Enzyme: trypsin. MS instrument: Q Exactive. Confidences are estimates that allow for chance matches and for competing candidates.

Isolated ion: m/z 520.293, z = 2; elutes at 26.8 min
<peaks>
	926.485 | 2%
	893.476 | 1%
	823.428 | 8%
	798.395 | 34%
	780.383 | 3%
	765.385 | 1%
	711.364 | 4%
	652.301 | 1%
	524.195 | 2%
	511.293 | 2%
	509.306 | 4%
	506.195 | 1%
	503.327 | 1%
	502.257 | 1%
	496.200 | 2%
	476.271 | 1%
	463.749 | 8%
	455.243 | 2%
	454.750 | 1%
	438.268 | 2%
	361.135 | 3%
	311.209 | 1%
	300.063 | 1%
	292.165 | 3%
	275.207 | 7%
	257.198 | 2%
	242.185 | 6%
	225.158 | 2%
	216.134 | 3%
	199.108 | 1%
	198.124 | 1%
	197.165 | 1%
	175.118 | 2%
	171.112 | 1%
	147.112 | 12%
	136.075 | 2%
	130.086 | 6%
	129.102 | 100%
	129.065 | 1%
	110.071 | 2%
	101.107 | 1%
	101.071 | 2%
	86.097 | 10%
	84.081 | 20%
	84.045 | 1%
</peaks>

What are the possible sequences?
LKSSDAYKK [0.99]

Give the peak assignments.
84.08 (imm K-NH3), 86.10 (imm L/I), 101.11 (imm K), 129.10 (y1-H2O), 130.09 (y1-NH3), 136.08 (imm Y), 147.11 (y1), 198.12 (internal KS-H2O), 216.13 (internal KS), 225.16 (b2-NH3), 242.19 (b2), 257.20 (y2-H2O), 275.21 (y2), 292.17 (internal YK), 311.21 (b3-H2O), 361.14 (internal SSDA), 438.27 (y3), 463.75 (y8++), 509.31 (y4), 711.36 (y6), 780.38 (y7-H2O), 798.40 (y7), 893.48 (b8), 926.49 (y8)

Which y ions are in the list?
y1, y2, y3, y4, y6, y7 and y8.

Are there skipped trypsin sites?
The sequence shows 2: after K2 and K8.